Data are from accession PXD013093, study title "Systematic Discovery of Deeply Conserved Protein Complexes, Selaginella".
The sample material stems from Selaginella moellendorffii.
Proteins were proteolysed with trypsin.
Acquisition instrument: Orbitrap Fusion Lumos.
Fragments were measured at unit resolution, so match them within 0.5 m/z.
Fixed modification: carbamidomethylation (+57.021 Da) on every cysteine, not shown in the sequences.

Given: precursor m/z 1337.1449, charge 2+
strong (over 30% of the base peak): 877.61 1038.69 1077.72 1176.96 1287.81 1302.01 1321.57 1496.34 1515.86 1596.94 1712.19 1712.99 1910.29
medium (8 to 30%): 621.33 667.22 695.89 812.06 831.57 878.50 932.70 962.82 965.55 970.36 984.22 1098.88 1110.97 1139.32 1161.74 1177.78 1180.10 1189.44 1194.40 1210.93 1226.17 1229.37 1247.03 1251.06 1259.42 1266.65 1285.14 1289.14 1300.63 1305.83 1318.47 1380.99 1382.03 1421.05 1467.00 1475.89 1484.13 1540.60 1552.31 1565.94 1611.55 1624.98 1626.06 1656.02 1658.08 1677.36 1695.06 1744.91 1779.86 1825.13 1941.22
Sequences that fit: {"TDYQLIDISEDGFVSLLTENGDTK": 0.90}
Mods: none; Monoisotopic mass: 2672.2705 Da; Bond coverage: 10 of 23; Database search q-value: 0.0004; Measured neutral mass: 2672.275 Da
Peak annotations: 621.33 = b5 | 831.57 = b7-H2O | 877.61 = y8 | 878.50 = y8 isotope | 962.82 = b8 | 1077.72 = y10 | 1161.74 = b10-NH3 | 1176.96 = y11 | 1177.78 = y11 isotope | 1229.37 = y22++ | 1380.99 = y13 | 1382.03 = y13 isotope | 1596.94 = b14 | 1624.98 = y15 | 1695.06 = y16-NH3 | 1712.19 = y16 | 1825.13 = y17 | 1910.29 = b17